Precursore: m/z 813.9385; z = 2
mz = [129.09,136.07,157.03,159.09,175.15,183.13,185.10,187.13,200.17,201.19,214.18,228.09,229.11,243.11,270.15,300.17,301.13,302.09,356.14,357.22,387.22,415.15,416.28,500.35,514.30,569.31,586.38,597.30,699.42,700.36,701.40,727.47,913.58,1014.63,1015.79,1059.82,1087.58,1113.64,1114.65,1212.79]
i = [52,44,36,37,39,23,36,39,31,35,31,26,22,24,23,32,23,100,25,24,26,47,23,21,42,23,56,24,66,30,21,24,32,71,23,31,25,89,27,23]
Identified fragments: 175.15 y(1) | 586.38 y(5) | 699.42 y(6) | 913.58 y(8) | 1014.63 y(9) | 1113.64 y(10) | 1212.79 y(11) | 187.13 b(2) | 302.09 b(3) | 415.15 b(4) | 514.30 b(5) | 569.31 y(5)-NH3 | 159.09 a(2) | 387.22 a(4) | 700.36 y(6) isotope | 1015.79 y(9) isotope | 1114.65 y(10) isotope
Ranking: {"DADLVVTVDIPSINR": "99%"}
Modifications: none | Chemical formula: C70H119N19O25 | Calculated mass: 1625.8625 Da | Backbone bonds with an ion: 9 of 14 | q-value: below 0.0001 | Order taken from the database: D1-A2, V8-D9, P11-N14

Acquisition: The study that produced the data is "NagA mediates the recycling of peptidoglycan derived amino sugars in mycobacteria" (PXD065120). The sample is from Mycolicibacterium smegmatis. Recorded for this sample: material: whole cells; medium: Middlebrook 7H9; time: mid-exponential phase (OD600 0.8); genotype: wild type. Digestion protease: trypsin. The measurements were made on Orbitrap Fusion. Fragment masses are of low resolution, good to about 0.5 m/z.